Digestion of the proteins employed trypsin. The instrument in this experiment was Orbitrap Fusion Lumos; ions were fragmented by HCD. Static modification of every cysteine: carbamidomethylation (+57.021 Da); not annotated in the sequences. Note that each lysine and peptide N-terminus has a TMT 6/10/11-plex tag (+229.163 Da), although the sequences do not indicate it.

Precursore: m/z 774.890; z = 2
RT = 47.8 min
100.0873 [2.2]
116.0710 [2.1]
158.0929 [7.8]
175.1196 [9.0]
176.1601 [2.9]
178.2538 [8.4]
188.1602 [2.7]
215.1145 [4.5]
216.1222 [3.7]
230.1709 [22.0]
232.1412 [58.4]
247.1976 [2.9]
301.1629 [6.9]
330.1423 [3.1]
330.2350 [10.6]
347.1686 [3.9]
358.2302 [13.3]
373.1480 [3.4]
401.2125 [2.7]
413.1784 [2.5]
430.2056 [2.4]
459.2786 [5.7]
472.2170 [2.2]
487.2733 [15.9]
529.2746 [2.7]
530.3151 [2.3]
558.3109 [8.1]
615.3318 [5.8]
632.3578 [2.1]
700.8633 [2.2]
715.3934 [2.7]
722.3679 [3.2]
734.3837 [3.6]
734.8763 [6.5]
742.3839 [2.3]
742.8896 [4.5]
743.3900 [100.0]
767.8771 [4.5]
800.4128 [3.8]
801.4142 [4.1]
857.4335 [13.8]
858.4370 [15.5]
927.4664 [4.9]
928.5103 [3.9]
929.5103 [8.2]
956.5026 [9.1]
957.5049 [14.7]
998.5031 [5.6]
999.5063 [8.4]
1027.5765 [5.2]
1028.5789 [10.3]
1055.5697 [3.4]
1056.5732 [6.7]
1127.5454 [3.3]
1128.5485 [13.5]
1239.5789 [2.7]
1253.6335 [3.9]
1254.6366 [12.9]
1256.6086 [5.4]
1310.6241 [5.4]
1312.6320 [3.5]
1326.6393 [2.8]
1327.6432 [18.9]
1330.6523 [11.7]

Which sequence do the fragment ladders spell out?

Neutral precursor mass: 1547.765 Da, from m/z 774.890 at charge 2+.

The y-ion series, read from the C-terminus, with a start of 19.018 (water plus a proton):
y1 175.1196: +156.1018 = R
y2 232.1412: +57.0216 = G
y3 347.1686: +115.0274 = D
Delta (MH+ - last y): 1201.60 = a gap of unknown composition

For the b series, read from the N-terminus and start from a proton (1.007):
b1 358.2302: +357.2229 = Q with the terminal +229.16
b2 487.2733: +129.0431 = E
b3 558.3109: +71.0376 = A
b4 615.3318: +57.0209 = G
b5 743.3900: +128.0582 = Q
b6 800.4128: +57.0228 = G
b7 857.4335: +57.0207 = G
b8 956.5026: +99.0691 = V
b9 1055.5697: +99.0671 = V

Joining the ladders at b 1055.5697 and y 347.1686: 147.04 = M(+15.99)

Calculated mass 1547.756 Da; matched peptide QEAGQGGVVM(+15.99)DGR.

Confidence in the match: confident, 99%
Ions assigned:
* 158.0929 = y1-NH3
* 175.1196 = y1
* 215.1145 = y2-NH3
* 230.1709 = intact tag
* 232.1412 = y2
* 330.1423 = y3-NH3
* 330.2350 = a1
* 347.1686 = y3
* 358.2302 = b1
* 430.2056 = y4-CH4SO
* 459.2786 = a2
* 487.2733 = b2
* 529.2746 = y5-CH4SO
* 530.3151 = a3
* 558.3109 = b3
* 615.3318 = b4
* 715.3934 = a5
* 742.3839 = y8-CH4SO
* 742.8896 = prec-CH4SO++
* 743.3900 = b5
* 800.4128 = b6
* 857.4335 = b7
* 927.4664 = y10-CH4SO
* 928.5103 = a8
* 956.5026 = b8
* 998.5031 = y11-CH4SO
* 1027.5765 = a9
* 1055.5697 = b9
* 1127.5454 = y12-CH4SO
* 1253.6335 = b11-CH4SO